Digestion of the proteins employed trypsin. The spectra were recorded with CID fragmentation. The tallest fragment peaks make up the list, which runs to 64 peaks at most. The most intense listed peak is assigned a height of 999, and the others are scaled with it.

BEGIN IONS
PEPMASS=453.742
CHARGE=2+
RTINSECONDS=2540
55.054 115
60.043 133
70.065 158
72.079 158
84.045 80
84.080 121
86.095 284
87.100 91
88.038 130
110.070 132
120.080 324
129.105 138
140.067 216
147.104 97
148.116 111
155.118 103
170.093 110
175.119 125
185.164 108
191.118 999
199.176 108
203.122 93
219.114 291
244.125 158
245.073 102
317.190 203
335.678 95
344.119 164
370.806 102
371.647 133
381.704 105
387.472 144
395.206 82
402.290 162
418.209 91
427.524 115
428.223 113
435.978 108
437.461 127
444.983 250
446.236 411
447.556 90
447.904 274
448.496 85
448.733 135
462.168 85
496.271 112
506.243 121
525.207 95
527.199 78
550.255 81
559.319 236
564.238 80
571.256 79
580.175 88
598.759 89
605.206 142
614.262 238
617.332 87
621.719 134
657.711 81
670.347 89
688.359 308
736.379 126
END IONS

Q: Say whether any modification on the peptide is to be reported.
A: The answer is no.

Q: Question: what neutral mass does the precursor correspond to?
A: (m/z − 1.00728) × 2 = 905.469 Da.

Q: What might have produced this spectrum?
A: AFELEAAR (firm, 99%)

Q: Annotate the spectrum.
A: 175.119 (y1+ +R), 317.190 (y3+ +AA), 446.236 (y4+ +E), 559.319 (y5+ +L), 688.359 (y6+ +E), 219.114 (b2+ +AF), 428.223 (y4-H2O+), 670.347 (y6-H2O+), 335.678 (y6-H2O++), 191.118 (a2+), 84.045 (Imm-E-H2O), 86.095 (Imm-L/I), 120.080 (Imm-F)

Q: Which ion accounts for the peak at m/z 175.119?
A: m/z 175.119, ion y1+, the last residue (R), charge 1+.

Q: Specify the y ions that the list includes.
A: y1, y3, y4, y5 and y6.

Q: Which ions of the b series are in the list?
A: b2.

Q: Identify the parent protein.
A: NADH oxidase (noxA1, I3RB56), residues 332 to 339.